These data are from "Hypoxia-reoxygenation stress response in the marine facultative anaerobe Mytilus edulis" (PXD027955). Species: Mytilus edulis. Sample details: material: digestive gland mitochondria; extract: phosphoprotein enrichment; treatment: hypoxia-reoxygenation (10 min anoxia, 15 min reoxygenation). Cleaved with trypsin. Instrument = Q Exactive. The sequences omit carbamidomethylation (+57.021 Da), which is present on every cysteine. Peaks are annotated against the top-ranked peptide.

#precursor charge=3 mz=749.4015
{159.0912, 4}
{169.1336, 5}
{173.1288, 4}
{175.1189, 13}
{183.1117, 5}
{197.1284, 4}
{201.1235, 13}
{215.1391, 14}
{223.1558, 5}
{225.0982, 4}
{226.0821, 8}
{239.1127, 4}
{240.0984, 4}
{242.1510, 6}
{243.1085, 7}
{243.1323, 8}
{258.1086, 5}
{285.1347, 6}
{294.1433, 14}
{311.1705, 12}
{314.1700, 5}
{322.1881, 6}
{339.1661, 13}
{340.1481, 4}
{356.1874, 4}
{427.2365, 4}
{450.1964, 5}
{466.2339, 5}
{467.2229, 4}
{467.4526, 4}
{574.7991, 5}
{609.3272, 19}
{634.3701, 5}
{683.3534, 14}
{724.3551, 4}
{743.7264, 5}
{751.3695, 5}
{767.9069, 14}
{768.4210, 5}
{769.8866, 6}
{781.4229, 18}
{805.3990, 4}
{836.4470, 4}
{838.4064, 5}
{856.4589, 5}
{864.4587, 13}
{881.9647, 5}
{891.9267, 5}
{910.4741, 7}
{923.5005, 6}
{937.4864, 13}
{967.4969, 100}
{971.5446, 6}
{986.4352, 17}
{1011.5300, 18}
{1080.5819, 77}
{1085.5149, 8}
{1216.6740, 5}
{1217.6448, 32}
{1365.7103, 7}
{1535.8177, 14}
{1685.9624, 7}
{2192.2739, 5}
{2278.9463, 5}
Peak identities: y1 175.1189; y2 322.1881; y5 634.3701; y6 781.4229; y7 910.4741; y8 967.4969; y9 1080.5819; y10 1217.6448; y10^2+ 609.3272; y13^2+ 767.9069; y15^2+ 881.9647; b2 243.1085; b3 356.1874; b15^2+ 856.4589; y16-NH3^2+ 937.4864; b2-H2O 225.0982; b2-NH3 226.0821; b3-NH3 339.1661; b4-H2O 466.2339; b4-NH3 467.2229; b7-H2O 751.3695; b8-H2O 864.4587; b9-H2O 1011.5300; b10-H2O^2+ 574.7991; precursor-NH3^3+ 743.7264; int(QE-H2O) 240.0984; int(LQ) 242.1510; int(QE) 258.1086; int(FH) 285.1347
What it could be:
  QNLQEVGLFHLGEFVNVFR (0.90)
Modified residues: none
Formula: C104H156N28O28
Share of listed intensity explained: 64%
Bonds covered: 13 of 18
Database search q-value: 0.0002
From protein: DDB1 (MEDL_36948, A0A8S3SVY9)
Neutral mass: 2245.183 Da
Residues the ladder does not order: Q1-N2, E5-V6, G7-F9, N16-V17